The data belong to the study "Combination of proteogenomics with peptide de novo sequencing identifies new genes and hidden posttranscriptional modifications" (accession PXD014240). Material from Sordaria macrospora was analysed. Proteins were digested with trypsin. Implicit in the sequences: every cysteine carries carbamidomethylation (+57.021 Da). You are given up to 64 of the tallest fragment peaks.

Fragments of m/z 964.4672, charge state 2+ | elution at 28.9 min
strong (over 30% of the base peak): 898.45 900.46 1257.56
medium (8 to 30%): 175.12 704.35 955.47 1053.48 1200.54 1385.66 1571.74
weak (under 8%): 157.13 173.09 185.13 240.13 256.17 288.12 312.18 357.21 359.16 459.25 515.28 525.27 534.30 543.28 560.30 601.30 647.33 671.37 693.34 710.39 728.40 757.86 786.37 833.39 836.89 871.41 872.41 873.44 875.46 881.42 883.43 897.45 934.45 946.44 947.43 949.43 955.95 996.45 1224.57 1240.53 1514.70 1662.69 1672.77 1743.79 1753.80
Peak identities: 175.12 is y1, 312.18 is y2, 459.25 is y3, 560.30 is y4, 647.33 is y5, 704.35 is y6, 833.39 is y7, 996.45 is y8, 1053.48 is y9, 1200.54 is y10, 1257.56 is y11, 1385.66 is y12, 693.34 is y12++, 1514.70 is y13, 757.86 is y13++, 1571.74 is y14, 786.37 is y14++, 1672.77 is y15, 836.89 is y15++, 1743.79 is y16, 872.41 is y16++, 185.13 is b2, 256.17 is b3, 357.21 is b4, 543.28 is b6, 671.37 is b7, 728.40 is b8, 875.46 is b9, 1224.57 is b12, 1753.80 is b17, 1240.53 is y11-NH3, 525.27 is b6-H2O, 710.39 is b8-H2O, 157.13 is a2, 515.28 is a6, 955.47 is precursor-H2O++, 955.95 is precursor-NH3++, 173.09 is internal-AT, 288.12 is internal-TGE, 359.16 is internal-ATGE
Top hit: ALATGEKGFGYEGSTFHR (99%)
Calculated mass: 1926.9224 Da; Explained intensity: 55%; Cleavages seen: 16 of 17; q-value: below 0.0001; Taxon: Sordaria macrospora; Measured neutral mass: 1926.920 Da